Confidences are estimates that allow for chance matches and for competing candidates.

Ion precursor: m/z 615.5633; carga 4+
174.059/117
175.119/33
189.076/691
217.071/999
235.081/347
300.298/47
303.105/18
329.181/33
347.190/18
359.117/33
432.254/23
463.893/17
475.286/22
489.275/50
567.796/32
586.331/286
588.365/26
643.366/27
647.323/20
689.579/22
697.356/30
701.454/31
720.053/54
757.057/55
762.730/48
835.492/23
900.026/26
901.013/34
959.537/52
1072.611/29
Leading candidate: (ac)-MEDDQELERKAIEELLKEAK
Assignment confidence: strong
Not ruled out: nothing close
Modified residues: acetylation on the N-terminus
Theoretical neutral mass: 2458.2261 Da
Error: -0.8 ppm
From protein: Polymerase (RNA) I polypeptide D (Polr1d, Q9D1M1)
Location: 1-20
Observed mass: 2458.224 Da
Order not fixed by the main ion series: D3-Q5, L7-A11, E18-K20
Ions assigned: 174.06 -> b1, 959.54 -> y8, 762.73 -> y19 3+, 329.18 -> y3-H2O, 701.45 -> y6, 1072.61 -> y9, 900.03 -> y15 2+, 588.37 -> y5, 835.49 -> y14 2+, 475.29 -> y4, 347.19 -> y3, 303.11 -> b2

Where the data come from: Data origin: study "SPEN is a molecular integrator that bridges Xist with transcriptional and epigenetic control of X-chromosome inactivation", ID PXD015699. Species: Mus musculus. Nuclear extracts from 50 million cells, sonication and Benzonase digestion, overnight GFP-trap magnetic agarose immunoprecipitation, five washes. Peptides were generated by digestion with trypsin. Spectra from Q Exactive HF-X, fragmentation method HCD.